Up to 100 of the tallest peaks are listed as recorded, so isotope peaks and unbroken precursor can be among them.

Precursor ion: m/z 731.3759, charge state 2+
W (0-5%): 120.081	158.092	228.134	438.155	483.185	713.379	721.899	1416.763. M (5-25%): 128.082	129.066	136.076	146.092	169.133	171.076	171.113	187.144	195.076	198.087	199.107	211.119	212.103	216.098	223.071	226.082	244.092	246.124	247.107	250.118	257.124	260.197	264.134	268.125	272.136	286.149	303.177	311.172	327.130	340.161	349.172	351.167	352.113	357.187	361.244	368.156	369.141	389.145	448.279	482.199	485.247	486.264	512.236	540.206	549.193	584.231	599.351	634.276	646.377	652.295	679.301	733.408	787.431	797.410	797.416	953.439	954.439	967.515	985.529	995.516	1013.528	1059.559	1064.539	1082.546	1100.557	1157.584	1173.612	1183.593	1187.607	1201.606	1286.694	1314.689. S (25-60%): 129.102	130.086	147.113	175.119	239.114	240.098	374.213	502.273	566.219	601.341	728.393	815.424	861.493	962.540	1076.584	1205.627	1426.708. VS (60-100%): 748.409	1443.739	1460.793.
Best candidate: QQENTLFVQAQR - secure
PTMs: none; Elemental formula: C62H100N20O21; Precursor error: +0.0 ppm; Explained intensity: 38%; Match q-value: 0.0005; Observed mass: 1460.737 Da; Stretches of unproven order: none
Marked peaks: 175.119 -> y1; 303.177 -> y2; 374.213 -> y3; 502.273 -> y4; 601.341 -> y5; 748.409 -> y6; 861.493 -> y7; 962.540 -> y8; 1076.584 -> y9; 1205.627 -> y10; 257.124 -> b2; 158.092 -> y1-NH3; 286.149 -> y2-NH3; 357.187 -> y3-NH3; 485.247 -> y4-NH3; 1059.559 -> y9-NH3; 1187.607 -> y10-H2O; 239.114 -> b2-H2O; 240.098 -> b2-NH3; 368.156 -> b3-H2O; 369.141 -> b3-NH3; 482.199 -> b4-H2O; 483.185 -> b4-NH3; 584.231 -> b5-NH3; 120.081 -> F immonium

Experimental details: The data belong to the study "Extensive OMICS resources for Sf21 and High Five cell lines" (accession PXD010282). The study's record names Spodoptera frugiperda and Trichoplusia ni. The digest was prepared with trypsin. Where isotope peaks gave a fragment's charge, it was converted to its singly charged m/z.